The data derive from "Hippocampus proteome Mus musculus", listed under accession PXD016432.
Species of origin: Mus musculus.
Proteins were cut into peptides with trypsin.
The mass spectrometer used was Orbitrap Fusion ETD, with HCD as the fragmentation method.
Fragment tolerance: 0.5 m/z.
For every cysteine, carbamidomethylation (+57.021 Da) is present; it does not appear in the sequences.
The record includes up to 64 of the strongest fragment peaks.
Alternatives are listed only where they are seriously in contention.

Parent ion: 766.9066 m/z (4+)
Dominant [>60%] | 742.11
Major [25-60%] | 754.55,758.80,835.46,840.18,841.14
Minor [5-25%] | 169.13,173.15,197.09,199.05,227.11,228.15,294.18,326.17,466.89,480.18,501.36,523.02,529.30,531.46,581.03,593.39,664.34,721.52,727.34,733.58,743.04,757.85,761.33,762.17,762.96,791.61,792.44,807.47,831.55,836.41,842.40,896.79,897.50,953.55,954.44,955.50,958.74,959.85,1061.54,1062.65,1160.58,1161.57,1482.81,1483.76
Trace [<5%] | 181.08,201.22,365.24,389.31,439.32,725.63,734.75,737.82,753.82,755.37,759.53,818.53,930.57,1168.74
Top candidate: [Carbamyl]-HIADLAGNPEVILPVPAFNVINGGSHAGNK
Confidence: 75%
Annotated peaks: {"y4": 389.31, "y8": 727.34, "y10": 954.44, "y15": 1482.81, "y15++": 742.11, "y16++": 791.61, "y17++": 840.18, "y18++": 896.79, "b1": 181.08, "b2": 294.18, "b3": 365.24, "b4": 480.18, "b5": 593.39, "b6": 664.34, "b7": 721.52, "b8": 835.46, "b9++": 466.89, "b10": 1061.54, "b10++": 531.46, "b11": 1160.58, "b11++": 581.03, "y15-NH3++ or b14-H2O++": 733.58, "b8 iso1": 836.41, "y10 iso1": 955.50, "b10 iso1": 1062.65, "b11 iso1": 1161.57}